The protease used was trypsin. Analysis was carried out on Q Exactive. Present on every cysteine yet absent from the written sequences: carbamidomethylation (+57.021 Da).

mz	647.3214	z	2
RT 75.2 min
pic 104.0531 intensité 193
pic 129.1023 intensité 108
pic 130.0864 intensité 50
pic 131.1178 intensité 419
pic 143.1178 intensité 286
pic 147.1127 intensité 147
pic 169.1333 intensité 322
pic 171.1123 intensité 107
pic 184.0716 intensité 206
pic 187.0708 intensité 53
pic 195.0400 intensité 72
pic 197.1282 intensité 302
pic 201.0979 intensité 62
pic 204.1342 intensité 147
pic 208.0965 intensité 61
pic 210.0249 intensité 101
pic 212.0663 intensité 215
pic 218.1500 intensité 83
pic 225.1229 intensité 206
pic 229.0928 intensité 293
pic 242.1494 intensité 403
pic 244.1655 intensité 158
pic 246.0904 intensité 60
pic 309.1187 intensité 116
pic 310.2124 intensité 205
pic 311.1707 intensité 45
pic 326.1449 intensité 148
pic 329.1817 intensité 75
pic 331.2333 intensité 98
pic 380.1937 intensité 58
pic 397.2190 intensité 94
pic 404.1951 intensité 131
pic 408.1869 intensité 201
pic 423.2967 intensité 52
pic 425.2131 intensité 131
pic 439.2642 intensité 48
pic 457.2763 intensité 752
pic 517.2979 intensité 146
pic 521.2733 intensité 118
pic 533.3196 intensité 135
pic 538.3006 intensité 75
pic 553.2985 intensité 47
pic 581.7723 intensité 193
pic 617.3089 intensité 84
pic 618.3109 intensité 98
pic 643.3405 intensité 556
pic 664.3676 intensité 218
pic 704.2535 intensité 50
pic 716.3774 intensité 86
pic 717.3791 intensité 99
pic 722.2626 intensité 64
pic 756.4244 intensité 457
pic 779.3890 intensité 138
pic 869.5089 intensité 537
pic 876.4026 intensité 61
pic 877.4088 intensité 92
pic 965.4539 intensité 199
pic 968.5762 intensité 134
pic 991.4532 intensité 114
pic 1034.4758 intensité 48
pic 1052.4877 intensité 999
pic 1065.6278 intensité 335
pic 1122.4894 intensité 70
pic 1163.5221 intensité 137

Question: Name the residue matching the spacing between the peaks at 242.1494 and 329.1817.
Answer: The step is 87.0323; serine (S) has residue mass 87.0320 and matches it.

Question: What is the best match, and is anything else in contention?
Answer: IQSGEDFGELAK, firm

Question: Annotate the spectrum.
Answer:
147.1127: y1
218.1500: y2
331.2333: y3
517.2979: y5
664.3676: y6
779.3890: y7
965.4539: y9
1052.4877: y10
242.1494: b2
329.1817: b3
129.1023: y1-H2O
130.0864: y1-NH3
1034.4758: y10-H2O
1163.5221: y11-NH3
581.7723: y11-H2O^2
225.1229: b2-NH3
311.1707: b3-H2O
Probable co-eluting peptide: NNPVLIGEPGVGK (2+, m/z 647.36): y2 204.1342, b2 229.0928, b3 326.1449, b4 425.2131, y5 457.2763, b5 538.3006, y7 643.3405, y8 756.4244, y9 869.5089, y10 968.5762, y11 1065.6278